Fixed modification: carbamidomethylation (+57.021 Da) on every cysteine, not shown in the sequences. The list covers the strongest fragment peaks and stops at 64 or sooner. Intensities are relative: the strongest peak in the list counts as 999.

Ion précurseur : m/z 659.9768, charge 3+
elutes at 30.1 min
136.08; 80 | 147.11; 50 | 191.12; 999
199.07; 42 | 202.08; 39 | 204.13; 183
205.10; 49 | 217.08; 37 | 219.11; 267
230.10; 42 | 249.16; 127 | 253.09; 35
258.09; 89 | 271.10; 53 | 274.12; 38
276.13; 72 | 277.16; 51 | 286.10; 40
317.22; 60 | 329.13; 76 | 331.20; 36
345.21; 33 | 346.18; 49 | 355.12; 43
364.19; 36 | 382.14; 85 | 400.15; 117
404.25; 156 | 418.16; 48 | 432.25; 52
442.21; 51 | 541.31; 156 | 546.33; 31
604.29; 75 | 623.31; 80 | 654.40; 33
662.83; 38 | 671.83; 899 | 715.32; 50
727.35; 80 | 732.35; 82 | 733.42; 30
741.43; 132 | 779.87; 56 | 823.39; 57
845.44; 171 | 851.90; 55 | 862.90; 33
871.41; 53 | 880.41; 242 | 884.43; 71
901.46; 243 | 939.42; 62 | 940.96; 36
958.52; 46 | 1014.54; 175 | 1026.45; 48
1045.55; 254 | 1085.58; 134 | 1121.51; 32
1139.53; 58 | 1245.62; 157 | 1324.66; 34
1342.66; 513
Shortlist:
* AFGGSSEPCALCSLHSIGK | 99%
PTMs: only the fixed ones
Molecular formula: C83H132N24O28S2
Calculated mass: 1976.9084 Da
Backbone bonds with an ion: 16 of 18
Source protein: Macrophage migration inhibitory factor (MIF, P14174)
Protein positions: 49-67
Stretches of unproven order: A1-F2, S6-E7
Marked peaks: y1 147.11, a2 191.12, internal SE-H2O 199.07, internal GGS 202.08, y2 204.13, internal FG 205.10, internal SE 217.08, b2 219.11, internal PC-CO 230.10, internal PC 258.09, internal LC 274.12, b3 276.13, y3 317.22, internal PCA 329.13, y4 404.25, internal PCAL 442.21, y5 541.31, y11^2 623.31, y6 654.40, y12-H2O^2 662.83, y12^2 671.83, y13-H2O^2 727.35, y7 741.43, y14^2 779.87, y15^2 823.39, y16^2 851.90, y17-H2O^2 871.41, y17^2 880.41, y8-NH3 884.43, y8 901.46, y9 1014.54, y10 1085.58, y11 1245.62, y12 1342.66

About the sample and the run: The material is from Homo sapiens. Sample conditions: run type: fraction series; strain: MHCC97H; material: cells; health: hepatocellular carcinoma; method: Q Exactive, data-dependent LC-MS/MS; fraction: fraction 10. Fragmentation | HCD.